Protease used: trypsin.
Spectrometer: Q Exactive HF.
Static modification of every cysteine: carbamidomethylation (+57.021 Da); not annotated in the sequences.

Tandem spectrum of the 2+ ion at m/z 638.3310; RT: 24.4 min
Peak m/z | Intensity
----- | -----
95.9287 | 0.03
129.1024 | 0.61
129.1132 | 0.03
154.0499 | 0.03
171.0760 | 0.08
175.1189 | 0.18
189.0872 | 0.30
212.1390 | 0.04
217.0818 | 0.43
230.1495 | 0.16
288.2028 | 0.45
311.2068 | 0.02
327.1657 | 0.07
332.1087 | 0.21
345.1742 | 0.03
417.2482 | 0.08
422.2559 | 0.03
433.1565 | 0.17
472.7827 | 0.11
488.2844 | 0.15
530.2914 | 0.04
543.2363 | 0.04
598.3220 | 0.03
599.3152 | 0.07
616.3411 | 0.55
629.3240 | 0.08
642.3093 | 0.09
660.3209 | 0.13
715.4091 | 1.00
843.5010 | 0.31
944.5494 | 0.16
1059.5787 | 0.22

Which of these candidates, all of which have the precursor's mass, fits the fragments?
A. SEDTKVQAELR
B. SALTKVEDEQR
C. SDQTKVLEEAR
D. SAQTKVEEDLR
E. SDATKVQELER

Option A, SEDTKVQAELR.

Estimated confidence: firm, 99%
Peaks accounted for: 129.1132 (R immonium), 175.1189 (y1), 189.0872 (a2), 212.1390 (int(TK-H2O)), 217.0818 (b2), 230.1495 (int(TK)), 288.2028 (y2), 327.1657 (int(DTK-H2O)), 332.1087 (b3), 345.1742 (int(DTK)), 417.2482 (y3), 422.2559 (y7 2+), 433.1565 (b4), 472.7827 (y8 2+), 488.2844 (y4), 530.2914 (y9 2+), 543.2363 (b5-H2O), 599.3152 (y5-NH3), 616.3411 (y5), 629.3240 (precursor-H2O 2+), 642.3093 (b6-H2O), 660.3209 (b6), 715.4091 (y6), 843.5010 (y7), 944.5494 (y8), 1059.5787 (y9)